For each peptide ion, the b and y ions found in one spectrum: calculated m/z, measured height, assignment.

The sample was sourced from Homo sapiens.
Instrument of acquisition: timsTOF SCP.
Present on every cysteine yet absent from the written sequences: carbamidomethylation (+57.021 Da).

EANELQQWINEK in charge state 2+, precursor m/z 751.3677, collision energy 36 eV
276.155 / 731 [y2]
315.130 / 697 [b3]
390.198 / 999 [y3]
444.173 / 480 [b4]
503.282 / 308 [y4]
557.257 / 548 [b5]
685.315 / 497 [b6]
689.362 / 411 [y5]
813.374 / 474 [b7]
817.420 / 542 [y6]
945.479 / 342 [y7]
999.453 / 422 [b8]
1058.563 / 417 [y8]
1187.605 / 131 [y9]
1226.580 / 183 [b10]

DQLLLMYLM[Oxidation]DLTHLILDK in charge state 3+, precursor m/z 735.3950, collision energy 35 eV
244.093 / 558 [b2]
357.177 / 999 [b3]
470.261 / 496 [b4]
488.308 / 472 [y4]
583.345 / 368 [b5]
714.385 / 460 [b6]
738.451 / 527 [y6]
745.900 / 55 [y12 2+]
811.420 / 595 [y13 2+]
867.962 / 760 [y14 2+]
924.504 / 772 [y15 2+]
981.046 / 349 [y16 2+]

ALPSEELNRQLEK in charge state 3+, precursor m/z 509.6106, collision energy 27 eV
276.155 / 542 [y2]
389.239 / 603 [y3]
579.809 / 993 [y9 2+]
623.325 / 999 [y10 2+]
671.852 / 774 [y11 2+]
673.399 / 140 [y5]
728.394 / 512 [y12 2+]
787.442 / 530 [y6]
1245.643 / 323 [y10]

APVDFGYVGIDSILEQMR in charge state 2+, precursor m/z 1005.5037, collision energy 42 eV
383.193 / 380 [b4]
563.261 / 625 [y4]
587.282 / 999 [b6]
676.345 / 405 [y5]
750.346 / 496 [b7]
849.414 / 374 [b8]

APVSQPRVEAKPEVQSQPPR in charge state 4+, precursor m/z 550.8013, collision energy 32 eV
356.690 / 999 [y6 2+]
369.224 / 950 [y3]
483.256 / 375 [b5]
497.283 / 486 [y4]
519.272 / 749 [y9 2+]
582.330 / 652 [b11 2+]
584.315 / 708 [y5]
712.374 / 576 [y6]
810.944 / 423 [y14 2+]
811.442 / 69 [y7]
940.485 / 638 [y8]
1037.537 / 583 [y9]
1163.653 / 62 [b11]

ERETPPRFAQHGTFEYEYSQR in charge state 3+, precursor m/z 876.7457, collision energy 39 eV
303.178 / 358 [y2]
390.210 / 448 [y3]
553.273 / 999 [y4]
640.283 / 335 [y10 2+]
675.339 / 438 [b11 2+]
682.315 / 438 [y5]
710.347 / 400 [b6]
772.842 / 476 [y12 2+]
845.379 / 245 [y6]
881.895 / 424 [y14 2+]
959.945 / 278 [y15 2+]
974.421 / 330 [y7]
1038.482 / 547 [b17 2+]
1121.490 / 217 [y8]
1279.559 / 221 [y10]

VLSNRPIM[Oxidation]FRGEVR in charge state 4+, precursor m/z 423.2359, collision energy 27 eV
274.187 / 467 [y2]
382.214 / 999 [y6 2+]
403.230 / 428 [y3]
460.251 / 804 [y4]
560.800 / 843 [y9 2+]
570.336 / 661 [b5]
644.353 / 571 [b11 2+]
1276.694 / 58 [y10]

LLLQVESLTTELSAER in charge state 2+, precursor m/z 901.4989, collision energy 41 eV
462.231 / 337 [y4]
468.318 / 523 [b4]
567.386 / 349 [b5]
575.315 / 999 [y5]
696.429 / 391 [b6]
704.357 / 493 [y6]
783.461 / 409 [b7]
805.405 / 505 [y7]
906.453 / 566 [y8]
1019.537 / 488 [y9]
1106.569 / 217 [y10]
1334.680 / 295 [y12]

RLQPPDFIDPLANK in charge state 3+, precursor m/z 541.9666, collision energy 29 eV
398.251 / 637 [b3]
445.277 / 746 [y4]
542.330 / 304 [y5]
657.357 / 319 [y6]
707.383 / 528 [b6]
854.452 / 999 [b7]
1082.563 / 297 [b9]

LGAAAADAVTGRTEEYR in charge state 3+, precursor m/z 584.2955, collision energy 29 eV
242.150 / 515 [b3]
313.187 / 363 [b4]
338.182 / 552 [y2]
384.224 / 242 [b5]
455.261 / 58 [b6]
455.723 / 678 [y7 2+]
467.225 / 110 [y3]
506.246 / 547 [y8 2+]
555.781 / 973 [y9 2+]
578.309 / 689 [b13 2+]
591.299 / 626 [y10 2+]
596.267 / 931 [y4]
641.325 / 137 [b8]
648.813 / 573 [y11 2+]
684.331 / 957 [y12 2+]
697.315 / 237 [y5]
719.850 / 894 [y13 2+]
755.368 / 558 [y14 2+]
790.887 / 547 [y15 2+]
819.398 / 999 [y16 2+]

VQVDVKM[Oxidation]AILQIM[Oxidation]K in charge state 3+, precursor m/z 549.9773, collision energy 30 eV
324.691 / 768 [y5 2+]
381.233 / 999 [y6 2+]
444.236 / 826 [b8 2+]
500.778 / 371 [b9 2+]
535.291 / 525 [y4]
554.317 / 506 [y9 2+]
621.350 / 371 [b11 2+]
648.375 / 845 [y5]
661.365 / 448 [y11 2+]
751.409 / 327 [b13 2+]
761.459 / 474 [y6]
816.428 / 577 [b7]
887.466 / 474 [b8]
979.531 / 723 [y8]
1000.550 / 410 [b9]

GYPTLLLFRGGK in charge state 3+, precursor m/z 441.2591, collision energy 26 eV
417.257 / 616 [y4]
502.816 / 999 [y9 2+]
551.343 / 623 [y10 2+]
564.325 / 751 [y5]
677.409 / 703 [y6]
790.493 / 168 [y7]
903.577 / 336 [y8]
1004.625 / 639 [y9]